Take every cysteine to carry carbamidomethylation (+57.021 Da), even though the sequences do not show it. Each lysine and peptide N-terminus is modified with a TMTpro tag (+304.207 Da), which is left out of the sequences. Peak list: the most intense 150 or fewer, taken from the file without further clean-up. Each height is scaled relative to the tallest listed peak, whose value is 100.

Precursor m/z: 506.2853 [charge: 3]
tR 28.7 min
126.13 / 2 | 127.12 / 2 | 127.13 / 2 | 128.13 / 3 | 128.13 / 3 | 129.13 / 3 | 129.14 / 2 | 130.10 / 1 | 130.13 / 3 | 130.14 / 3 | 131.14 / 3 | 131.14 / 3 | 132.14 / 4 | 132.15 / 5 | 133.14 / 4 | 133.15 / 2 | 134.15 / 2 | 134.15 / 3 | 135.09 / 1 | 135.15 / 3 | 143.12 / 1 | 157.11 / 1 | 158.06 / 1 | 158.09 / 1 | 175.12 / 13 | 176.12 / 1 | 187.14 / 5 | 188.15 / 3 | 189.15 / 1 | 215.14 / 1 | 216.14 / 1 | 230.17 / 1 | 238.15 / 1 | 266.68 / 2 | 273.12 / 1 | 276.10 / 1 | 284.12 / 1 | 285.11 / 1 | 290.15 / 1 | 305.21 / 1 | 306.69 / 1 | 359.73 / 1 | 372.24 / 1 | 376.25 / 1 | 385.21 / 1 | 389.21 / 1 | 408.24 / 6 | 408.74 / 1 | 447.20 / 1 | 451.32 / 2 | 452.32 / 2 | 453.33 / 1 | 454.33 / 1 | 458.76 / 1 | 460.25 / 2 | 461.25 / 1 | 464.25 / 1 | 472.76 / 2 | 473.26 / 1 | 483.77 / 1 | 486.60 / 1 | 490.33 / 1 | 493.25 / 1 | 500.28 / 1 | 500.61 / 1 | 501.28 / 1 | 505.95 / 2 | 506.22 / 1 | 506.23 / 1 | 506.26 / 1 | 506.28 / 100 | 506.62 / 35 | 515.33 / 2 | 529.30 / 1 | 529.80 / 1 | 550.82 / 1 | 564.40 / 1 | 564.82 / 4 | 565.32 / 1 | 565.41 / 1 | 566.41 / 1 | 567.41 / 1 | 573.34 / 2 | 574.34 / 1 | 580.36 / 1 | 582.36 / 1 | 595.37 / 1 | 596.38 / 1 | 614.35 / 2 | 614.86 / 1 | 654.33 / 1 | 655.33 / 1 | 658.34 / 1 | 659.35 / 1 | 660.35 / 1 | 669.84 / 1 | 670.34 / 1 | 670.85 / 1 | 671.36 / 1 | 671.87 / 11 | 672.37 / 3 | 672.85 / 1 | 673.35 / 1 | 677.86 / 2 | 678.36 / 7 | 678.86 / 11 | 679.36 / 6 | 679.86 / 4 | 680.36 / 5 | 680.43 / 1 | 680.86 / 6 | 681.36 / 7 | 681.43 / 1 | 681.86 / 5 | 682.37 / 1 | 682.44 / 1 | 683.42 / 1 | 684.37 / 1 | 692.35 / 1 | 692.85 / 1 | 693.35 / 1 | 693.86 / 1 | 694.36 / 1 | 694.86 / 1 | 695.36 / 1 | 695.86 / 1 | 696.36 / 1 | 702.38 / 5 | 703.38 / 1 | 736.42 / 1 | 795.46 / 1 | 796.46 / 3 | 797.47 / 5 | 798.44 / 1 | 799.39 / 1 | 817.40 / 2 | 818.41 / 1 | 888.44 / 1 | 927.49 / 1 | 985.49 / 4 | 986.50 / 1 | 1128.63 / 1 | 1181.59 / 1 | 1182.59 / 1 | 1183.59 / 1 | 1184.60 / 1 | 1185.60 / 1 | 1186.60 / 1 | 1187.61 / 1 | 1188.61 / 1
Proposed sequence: ARPADEIAVDR, probability 99%
Mods: only the fixed ones
Elemental formula: C58[13C]7H110N18[15N]2O21
Calculated mass: 1515.8330 Da
Explained intensity: 71%
Cleavages seen: 10 of 10
Protein: Fascin (Fscn1, Q61553)
Location: 157-167
Order not shown by the fragments: none
Fragment assignments: 506.28 p 3+, 506.62 p 3+ isotope, 175.12 y1, 671.87 b10 2+, 408.24 b5 2+, 702.38 y6, 132.15 reporter, 797.47 b5-H2O, 132.14 reporter, 133.14 reporter, 564.82 b8 2+, 985.49 y9, 131.14 reporter, 129.13 reporter, 128.13 reporter, 131.14 reporter, 130.13 reporter, 128.13 reporter, 135.15 reporter, 130.14 reporter, 672.37 b10 2+ isotope, 134.15 reporter, 127.13 reporter, 129.14 reporter, 460.25 y4, 133.15 reporter, 266.68 b2 2+, 573.34 y5, 515.33 b2-NH3, 134.15 reporter, 127.12 reporter, 614.35 b9 2+, 472.76 b6 2+, 126.13 reporter, 817.40 y7, 529.30 b7 2+, 273.12 y2-NH3, 565.32 b8 2+ isotope, 158.09 y1-NH3, 703.38 y6 isotope, 986.50 y9 isotope, 500.28 p-H2O 3+, 306.69 b3-NH3 2+, 927.49 b6-NH3, 408.74 b5 2+ isotope, 493.25 y9 2+, 684.37 y6-H2O, 284.12 internal PAD, 888.44 y8, 614.86 b9 2+ isotope, 1128.63 b8, 389.21 y3, 798.44 b5-NH3, 176.12 y1 isotope, 574.34 y5 isotope, 376.25 b1, 305.21 tag ion, 290.15 y2, 473.26 b6 2+ isotope, 157.11 y1-H2O, 500.61 p-H2O 3+ isotope, 683.42 b4-NH3, 818.41 y7 isotope, 799.39 y7-H2O, 464.25 b6-NH3 2+, 529.80 b7 2+ isotope, 461.25 y4 isotope

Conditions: Species sampled: Mus musculus. Sample conditions: extract: streptavidin-enriched biotinylated proteins; fraction: fraction 2. Protease: trypsin. Fragmented using HCD.